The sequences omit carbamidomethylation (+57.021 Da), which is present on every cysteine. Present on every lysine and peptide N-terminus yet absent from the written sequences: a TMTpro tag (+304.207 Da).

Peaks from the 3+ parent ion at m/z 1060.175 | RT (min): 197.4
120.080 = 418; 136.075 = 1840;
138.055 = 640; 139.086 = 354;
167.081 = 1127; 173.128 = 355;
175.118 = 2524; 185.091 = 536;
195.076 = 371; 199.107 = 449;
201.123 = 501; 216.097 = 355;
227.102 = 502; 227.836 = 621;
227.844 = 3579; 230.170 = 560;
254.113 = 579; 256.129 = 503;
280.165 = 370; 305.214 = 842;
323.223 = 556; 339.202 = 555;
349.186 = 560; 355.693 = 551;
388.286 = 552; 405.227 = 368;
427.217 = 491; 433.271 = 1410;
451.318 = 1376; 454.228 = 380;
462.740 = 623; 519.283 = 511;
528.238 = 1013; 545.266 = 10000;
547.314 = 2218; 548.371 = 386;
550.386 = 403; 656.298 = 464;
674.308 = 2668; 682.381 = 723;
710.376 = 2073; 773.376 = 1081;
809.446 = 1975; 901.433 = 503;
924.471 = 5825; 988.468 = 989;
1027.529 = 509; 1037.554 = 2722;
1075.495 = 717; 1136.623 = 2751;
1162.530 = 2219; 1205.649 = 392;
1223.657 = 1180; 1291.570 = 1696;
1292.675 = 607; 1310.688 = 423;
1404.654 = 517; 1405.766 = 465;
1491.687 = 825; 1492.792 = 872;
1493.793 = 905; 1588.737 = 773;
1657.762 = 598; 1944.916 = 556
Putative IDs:
#1 QNYVDLVSSLS(ph)PSLESSSQVEPGTDR | very high
Chemical formula: C125[13C]7H214N33[15N]2O53P
Calculated mass: 3177.5039 Da
Bonds covered: 21 of 25
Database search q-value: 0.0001
Precursor neutral mass: 3177.503 Da
Stretches of unproven order: L10-S11, P22-D25
Peak labels: 136.075 imm. Y, 167.081 int PS-H2O, 173.128 int SL-CO, 175.118 y1+, 185.091 int PS, 199.107 int EP-CO, 201.123 int SL, 216.097 y4-NH3++, 227.102 int EP, 256.129 int PGT, 305.214 tag ion, 427.217 int PSLE, 433.271 b1+, 454.228 int QVEP, 528.238 y5-NH3+, 545.266 y5+, 547.314 b2+, 656.298 y6-H2O+, 674.308 y6+, 682.381 a3+, 710.376 b3+, 773.376 y7+, 809.446 b4+, 901.433 y8+, 924.471 b5+, 988.468 y9+, 1037.554 b6+, 1075.495 y10+, 1136.623 b7+, 1162.530 y11+, 1205.649 b8-H2O+, 1223.657 b8+, 1291.570 y12+, 1292.675 b9-H2O+, 1310.688 b9+, 1404.654 y13+, 1405.766 b10-H2O+, 1491.687 y14+, 1492.792 b11-H3PO4+, 1493.793 b11-H3PO4+ isotope, 1588.737 y15+, 1657.762 y16-H3PO4+, 1944.916 y19-H3PO4+

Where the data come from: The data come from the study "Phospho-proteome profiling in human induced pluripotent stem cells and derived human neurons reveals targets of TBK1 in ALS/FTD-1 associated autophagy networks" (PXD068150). Species of origin: Homo sapiens. Protease used: trypsin. Frag. method: HCD.